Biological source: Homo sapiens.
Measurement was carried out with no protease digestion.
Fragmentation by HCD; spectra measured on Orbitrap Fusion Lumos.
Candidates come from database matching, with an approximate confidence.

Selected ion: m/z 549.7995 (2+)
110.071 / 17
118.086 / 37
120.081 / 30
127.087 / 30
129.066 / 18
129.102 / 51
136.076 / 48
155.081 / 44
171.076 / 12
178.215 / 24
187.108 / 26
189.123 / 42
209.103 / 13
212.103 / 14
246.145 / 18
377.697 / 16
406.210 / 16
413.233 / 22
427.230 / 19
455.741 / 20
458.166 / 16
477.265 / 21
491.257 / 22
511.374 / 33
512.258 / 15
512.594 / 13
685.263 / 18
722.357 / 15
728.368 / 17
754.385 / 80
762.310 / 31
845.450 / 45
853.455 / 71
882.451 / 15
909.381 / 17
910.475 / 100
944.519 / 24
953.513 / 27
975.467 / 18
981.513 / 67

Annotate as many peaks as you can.
118.086 y1 +V, 189.123 y2 +A, 246.145 y3 +G, 845.450 y9, 944.519 y10 +V, 155.081 b2 +GP, 754.385 b8, 377.697 b8²⁺, 853.455 b9 +V, 427.230 b9²⁺, 910.475 b10 +G, 455.741 b10²⁺, 981.513 b11 +A, 491.257 b11²⁺, 127.087 a2, 953.513 a11, 129.066 internal GA

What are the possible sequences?
GPVGRTGEVGAV
P(correct): 99%
Could also be: none

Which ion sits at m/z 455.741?
Ion b10²⁺ is the peak at m/z 455.741: the first 10 residues (GPVGRTGEVG), charge 2+.

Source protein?
Collagen alpha-2(I) chain (COL1A2, P08123), residues 826 to 837.